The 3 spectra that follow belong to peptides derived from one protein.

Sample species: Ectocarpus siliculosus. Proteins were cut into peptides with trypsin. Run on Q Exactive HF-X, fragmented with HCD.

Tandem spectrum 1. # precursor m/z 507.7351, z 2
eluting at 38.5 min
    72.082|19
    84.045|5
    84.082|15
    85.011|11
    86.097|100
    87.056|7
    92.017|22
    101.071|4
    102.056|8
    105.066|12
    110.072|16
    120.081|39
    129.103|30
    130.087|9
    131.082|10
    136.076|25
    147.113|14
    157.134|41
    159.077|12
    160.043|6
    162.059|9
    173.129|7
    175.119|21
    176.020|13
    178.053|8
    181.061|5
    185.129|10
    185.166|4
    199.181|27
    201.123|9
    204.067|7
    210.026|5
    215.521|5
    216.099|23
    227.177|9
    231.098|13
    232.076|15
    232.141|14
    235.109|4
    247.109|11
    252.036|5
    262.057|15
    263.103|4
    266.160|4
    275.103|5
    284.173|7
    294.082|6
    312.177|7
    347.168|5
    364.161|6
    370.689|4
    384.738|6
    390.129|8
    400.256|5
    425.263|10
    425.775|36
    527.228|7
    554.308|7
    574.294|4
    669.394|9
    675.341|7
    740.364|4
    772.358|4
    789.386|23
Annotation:
175.119 y1
312.177 y2
425.263 y3
554.308 y4
740.364 y6
370.689 y6^2+
275.103 b2
390.129 b3
84.045 a1
247.109 a2
86.097 Imm-L/I
101.071 Imm-Q
102.056 Imm-E
110.072 Imm-H
136.076 Imm-Y
Interpretation: [Gln->pyro-Glu]-QYDAELHR [99%]
Probably co-isolated: ILNTNIDGR [z=2] - b2 227.177, y2 232.141, y3 347.168, y5 574.294, b6 669.394, y6 675.341, y7 789.386

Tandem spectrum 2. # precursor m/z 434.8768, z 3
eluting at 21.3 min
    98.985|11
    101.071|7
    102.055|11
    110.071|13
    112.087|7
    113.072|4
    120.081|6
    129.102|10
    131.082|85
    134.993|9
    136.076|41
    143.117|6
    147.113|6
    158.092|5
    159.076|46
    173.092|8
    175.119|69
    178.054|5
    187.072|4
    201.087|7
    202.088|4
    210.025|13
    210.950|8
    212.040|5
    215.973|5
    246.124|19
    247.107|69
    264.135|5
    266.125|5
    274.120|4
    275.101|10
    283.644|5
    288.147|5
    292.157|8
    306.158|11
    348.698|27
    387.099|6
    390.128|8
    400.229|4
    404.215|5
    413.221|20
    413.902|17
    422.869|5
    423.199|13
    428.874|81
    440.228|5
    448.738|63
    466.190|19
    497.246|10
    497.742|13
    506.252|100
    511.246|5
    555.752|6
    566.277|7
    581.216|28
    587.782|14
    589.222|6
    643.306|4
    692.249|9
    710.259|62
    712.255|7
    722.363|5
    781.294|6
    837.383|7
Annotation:
175.119 y1
292.157 y4^2+
348.698 y5^2+
413.221 y6^2+
448.738 y7^2+
506.252 y8^2+
587.782 y9^2+
158.092 y1-NH3
566.277 y4-NH3
283.644 y4-NH3^2+
404.215 y6-H2O^2+
440.228 y7-NH3^2+
497.246 y8-H2O^2+
497.742 y8-NH3^2+
274.120 b2-H2O
275.101 b2-NH3
390.128 b3-NH3
589.222 b5-H2O
555.752 b9-H2O^2+
101.071 a1
264.135 a2
428.874 precursor-H2O^3+
159.076 internal-DA-CO
173.092 internal-AE-CO
187.072 internal-DA
201.087 internal-AE
102.055 Imm-E
110.071 Imm-H
112.087 Imm-R-NH3
136.076 Imm-Y
Interpretation: QYDAELHRDR [99%]

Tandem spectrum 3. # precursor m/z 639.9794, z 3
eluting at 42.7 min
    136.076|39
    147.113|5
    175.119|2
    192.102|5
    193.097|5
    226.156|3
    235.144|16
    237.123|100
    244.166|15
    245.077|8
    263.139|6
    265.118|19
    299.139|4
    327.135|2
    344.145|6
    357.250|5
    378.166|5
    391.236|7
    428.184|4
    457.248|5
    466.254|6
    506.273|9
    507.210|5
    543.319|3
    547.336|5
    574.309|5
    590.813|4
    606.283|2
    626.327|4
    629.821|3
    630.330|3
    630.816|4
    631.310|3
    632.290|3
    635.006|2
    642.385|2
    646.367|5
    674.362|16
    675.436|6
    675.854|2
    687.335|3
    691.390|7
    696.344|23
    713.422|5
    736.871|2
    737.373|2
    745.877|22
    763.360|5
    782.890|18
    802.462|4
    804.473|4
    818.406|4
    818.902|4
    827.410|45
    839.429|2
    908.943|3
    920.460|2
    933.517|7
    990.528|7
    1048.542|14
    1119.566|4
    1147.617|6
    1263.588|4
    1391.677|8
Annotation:
147.113 y1
391.236 y3
547.336 y4
675.436 y5
804.473 y6
933.517 y7
1048.542 y8
1147.617 y9
574.309 y9^2+
1391.677 y11
696.344 y11^2+
745.877 y12^2+
827.410 y13^2+
908.943 y14^2+
265.118 b2
428.184 b3
629.821 y10-H2O^2+
687.335 y11-H2O^2+
736.871 y12-H2O^2+
818.406 y13-H2O^2+
818.902 y13-NH3^2+
237.123 a2
235.144 internal-YV-CO
245.077 internal-DE
263.139 internal-YV
299.139 internal-YY-CO
327.135 internal-YY
344.145 internal-VDE
378.166 internal-YVD
507.210 internal-YVDE
136.076 Imm-Y
737.373 y12-H2O^2+ M+1
Interpretation: TYYVDEVDEEKRPFK [98%]

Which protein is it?
Large ribosomal subunit protein uL18 C-terminal eukaryotes domain-containing protein (Esi_0062_0008, D8LR22).

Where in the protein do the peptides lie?
TYYVDEVDEEKRPFK (159-173), QYDAELHR (219-226), QYDAELHRDR (219-228).

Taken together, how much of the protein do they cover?
25 of 326 residues (8%).